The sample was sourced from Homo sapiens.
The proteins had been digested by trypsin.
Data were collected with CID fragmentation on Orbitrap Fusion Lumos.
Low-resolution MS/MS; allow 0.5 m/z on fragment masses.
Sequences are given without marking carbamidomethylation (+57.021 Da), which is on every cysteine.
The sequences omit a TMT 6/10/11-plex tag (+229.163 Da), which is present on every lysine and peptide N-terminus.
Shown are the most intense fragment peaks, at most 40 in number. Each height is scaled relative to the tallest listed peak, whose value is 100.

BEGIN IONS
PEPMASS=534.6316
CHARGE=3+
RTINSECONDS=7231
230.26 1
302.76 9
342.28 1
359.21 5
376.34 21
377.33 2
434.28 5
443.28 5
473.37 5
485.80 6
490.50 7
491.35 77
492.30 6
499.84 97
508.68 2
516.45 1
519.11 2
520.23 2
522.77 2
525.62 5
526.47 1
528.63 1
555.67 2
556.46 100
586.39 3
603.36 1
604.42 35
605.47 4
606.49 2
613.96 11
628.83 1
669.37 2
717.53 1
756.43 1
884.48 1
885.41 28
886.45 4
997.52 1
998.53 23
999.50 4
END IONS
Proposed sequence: EFYSEILDK - 99%
Molecular formula: C69[13C]8H118N12[15N]2O22
Theoretical neutral mass: 1600.8754 Da
Mass error: -1.5 ppm
Intensity explained: 91%
Backbone bonds with an ion: 6 of 8
From protein: Large ribosomal subunit protein bL28m (MRPL28, Q13084)
Protein's organism: Homo sapiens
Observed mass: 1600.873 Da
Order not shown by the fragments: E1-Y3
Peak labels: 376.34: y(1); 491.35: y(2); 604.42: y(3); 302.76: y(3)++; 717.53: y(4); 669.37: b(3); 756.43: b(4); 885.41: b(5); 443.28: b(5)++; 998.53: b(6); 499.84: b(6)++; 556.46: b(7)++; 613.96: b(8)++; 473.37: y(2)-H2O; 586.39: y(3)-H2O; 434.28: b(5)-H2O++; 377.33: y(1) isotope; 492.30: y(2) isotope; 605.47: y(3) isotope; 886.45: b(5) isotope; 999.50: b(6) isotope